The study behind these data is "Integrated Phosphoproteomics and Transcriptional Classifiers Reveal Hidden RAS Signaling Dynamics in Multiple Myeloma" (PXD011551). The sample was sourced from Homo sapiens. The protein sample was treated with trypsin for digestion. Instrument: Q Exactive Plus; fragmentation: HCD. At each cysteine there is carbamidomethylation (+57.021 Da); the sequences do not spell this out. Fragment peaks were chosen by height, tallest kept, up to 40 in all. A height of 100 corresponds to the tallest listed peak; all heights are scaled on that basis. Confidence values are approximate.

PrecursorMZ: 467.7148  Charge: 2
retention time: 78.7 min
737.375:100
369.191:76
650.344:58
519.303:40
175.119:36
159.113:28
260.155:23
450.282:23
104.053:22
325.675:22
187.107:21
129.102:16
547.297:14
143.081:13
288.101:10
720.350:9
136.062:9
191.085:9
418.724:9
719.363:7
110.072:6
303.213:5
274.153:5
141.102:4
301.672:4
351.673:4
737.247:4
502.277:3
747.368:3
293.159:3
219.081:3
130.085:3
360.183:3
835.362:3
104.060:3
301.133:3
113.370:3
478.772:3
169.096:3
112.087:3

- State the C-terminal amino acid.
  Arginine (R).

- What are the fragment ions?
  175.119 is y1 +R | 303.213 is y2 +K | 450.282 is y3 +F | 835.362 is y6 +SMS(+79.97) | 187.107 is b2 +VS | 519.303 is y4-H3PO4 | 260.155 is y4-H3PO4++ | 650.344 is y5-H3PO4 | 325.675 is y5-H3PO4++ | 737.375 is y6-H3PO4 | 369.191 is y6-H3PO4++ | 169.096 is b2-H2O | 159.113 is a2 | 418.724 is parent-H3PO4++ | 191.085 is internal SM-CO | 219.081 is internal SM | 104.053 is M immonium | 112.087 is R-NH3 immonium

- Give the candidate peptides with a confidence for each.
  VSMS(+79.97)FKR
Conf.: 0.99

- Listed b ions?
  b2.